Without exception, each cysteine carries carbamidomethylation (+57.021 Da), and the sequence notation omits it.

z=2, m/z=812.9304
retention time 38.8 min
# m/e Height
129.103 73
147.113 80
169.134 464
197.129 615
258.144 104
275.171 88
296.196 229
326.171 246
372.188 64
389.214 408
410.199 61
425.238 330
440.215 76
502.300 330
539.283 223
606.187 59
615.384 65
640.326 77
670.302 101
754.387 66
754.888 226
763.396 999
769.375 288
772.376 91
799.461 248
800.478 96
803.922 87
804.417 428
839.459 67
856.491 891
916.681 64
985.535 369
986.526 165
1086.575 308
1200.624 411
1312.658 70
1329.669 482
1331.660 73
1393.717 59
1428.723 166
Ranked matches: {"VPVENTEGPSLLNQK": 0.99}
Monoisotopic mass: 1623.8468 Da; Explained intensity: 92%; Bond coverage: 13 of 14; Protein: Solute carrier family 2, facilitated glucose transporter member 12 (SLC2A12, Q8TD20); Organism: Homo sapiens; Observed mass: 1623.846 Da; Stretches of unproven order: P9-S10
Labelled peaks: 129.10 = y1-H2O+, 147.11 = y1+, 169.13 = a2+, 197.13 = b2+, 258.14 = y2-NH3+, 275.17 = y2+, 296.20 = b3+, 326.17 = PVE internal, 372.19 = y3-NH3+, 389.21 = y3+, 425.24 = b4+, 440.22 = PVEN internal, 502.30 = y4+, 539.28 = b5+, 615.38 = y5+, 640.33 = b6+, 670.30 = PVENTE internal, 754.39 = y14-H2O++, 754.89 = y14-NH3++, 763.40 = y14++, 769.38 = b7+, 799.46 = y7+, 803.92 = p-H2O++, 804.42 = p-NH3++, 839.46 = y8-NH3+, 856.49 = y8+, 985.54 = y9+, 1086.58 = y10+, 1200.62 = y11+, 1329.67 = y12+, 1428.72 = y13+

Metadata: organism=Homo sapiens. The protease used was trypsin. Which fragmentation method? HCD.